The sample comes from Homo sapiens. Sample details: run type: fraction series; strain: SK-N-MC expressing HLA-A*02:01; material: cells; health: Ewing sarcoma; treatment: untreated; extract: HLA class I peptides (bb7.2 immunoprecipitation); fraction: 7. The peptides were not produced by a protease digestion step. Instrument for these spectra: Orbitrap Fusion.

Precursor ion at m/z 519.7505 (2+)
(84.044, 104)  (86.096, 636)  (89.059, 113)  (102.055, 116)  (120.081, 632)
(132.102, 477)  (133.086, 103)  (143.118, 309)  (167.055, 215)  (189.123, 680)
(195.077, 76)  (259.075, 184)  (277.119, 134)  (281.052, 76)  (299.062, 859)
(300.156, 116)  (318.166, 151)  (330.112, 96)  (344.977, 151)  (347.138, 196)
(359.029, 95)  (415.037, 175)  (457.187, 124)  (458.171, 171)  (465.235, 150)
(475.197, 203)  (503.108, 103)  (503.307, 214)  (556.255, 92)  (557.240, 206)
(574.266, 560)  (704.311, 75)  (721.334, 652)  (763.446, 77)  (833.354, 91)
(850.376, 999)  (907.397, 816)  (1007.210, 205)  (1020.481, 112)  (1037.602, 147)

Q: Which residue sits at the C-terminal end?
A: Leucine or isoleucine, L/I.

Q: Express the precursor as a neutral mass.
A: 1037.486 Da, found by subtracting 1.00728 from the m/z and multiplying the difference by 2.

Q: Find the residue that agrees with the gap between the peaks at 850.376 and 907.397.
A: The residue matching the gap of 57.021 is glycine (G), residue mass 57.021.

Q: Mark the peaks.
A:
850.376: b7+
907.397: b8+
189.123: y2+
721.334: b6+
86.096: L/I immonium
120.081: F immonium
574.266: b5+
132.102: y1+
557.240: b5-NH3+
475.197: b4+
347.138: b3+
259.075: b2-NH3+
458.171: b4-NH3+
318.166: y3+
465.235: y4+
277.119: int(FE)
457.187: b4-H2O+
102.055: E immonium
300.156: y3-H2O+
84.044: E-H2O immonium
330.112: b3-NH3+
556.255: b5-H2O+
833.354: b7-NH3+
704.311: b6-NH3+

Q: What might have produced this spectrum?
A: QM[+15.9949]AQVFEGL
ID confidence: 99%
Competing matches: none close

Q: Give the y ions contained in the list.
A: y1, y2, y3 and y4.

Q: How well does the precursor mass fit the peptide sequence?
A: A theoretical m/z of 519.7499 puts the error at +1.2 ppm.